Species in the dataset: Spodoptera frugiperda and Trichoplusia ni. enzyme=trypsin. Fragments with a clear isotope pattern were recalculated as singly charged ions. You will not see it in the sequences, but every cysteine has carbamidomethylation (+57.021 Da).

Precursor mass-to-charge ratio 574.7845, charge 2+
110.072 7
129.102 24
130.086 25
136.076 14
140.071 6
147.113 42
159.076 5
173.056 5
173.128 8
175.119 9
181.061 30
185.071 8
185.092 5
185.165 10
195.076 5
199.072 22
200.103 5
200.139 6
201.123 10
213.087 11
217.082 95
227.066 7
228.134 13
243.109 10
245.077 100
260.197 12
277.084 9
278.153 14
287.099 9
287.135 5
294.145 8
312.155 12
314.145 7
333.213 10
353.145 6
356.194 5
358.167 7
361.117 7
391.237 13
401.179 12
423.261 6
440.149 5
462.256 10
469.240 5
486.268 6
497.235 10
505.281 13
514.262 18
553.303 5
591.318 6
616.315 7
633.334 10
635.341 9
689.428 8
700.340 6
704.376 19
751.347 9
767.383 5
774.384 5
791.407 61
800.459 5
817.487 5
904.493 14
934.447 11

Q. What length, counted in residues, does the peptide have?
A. The peptide is 10 residues long.

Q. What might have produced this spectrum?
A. DEISAQNLMK [99%]

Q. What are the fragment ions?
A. 147.113 = y(1) +K, 278.153 = y(2) +M, 391.237 = y(3) +L, 505.281 = y(4) +N, 633.334 = y(5) +Q, 704.376 = y(6) +A, 791.407 = y(7) +S, 904.493 = y(8) +I, 245.077 = b(2) +DE, 129.102 = y(1)-H2O, 130.086 = y(1)-NH3, 616.315 = y(5)-NH3, 774.384 = y(7)-NH3, 227.066 = b(2)-H2O, 217.082 = a(2), 159.076 = int. SA, 173.128 = int. IS-CO, 200.103 = int. AQ, 200.139 = int. NL-CO, 201.123 = int. IS, 228.134 = int. NL, 243.109 = int. QN, 287.135 = int. SAQ, 314.145 = int. AQN, 356.194 = int. QNL, 401.179 = int. SAQN

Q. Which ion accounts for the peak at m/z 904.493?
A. It is y(8) at m/z 904.493: the last 8 residues (ISAQNLMK), charge 1+.

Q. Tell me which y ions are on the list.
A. y1, y2, y3, y4, y5, y6, y7 and y8.

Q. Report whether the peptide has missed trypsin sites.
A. No missed sites.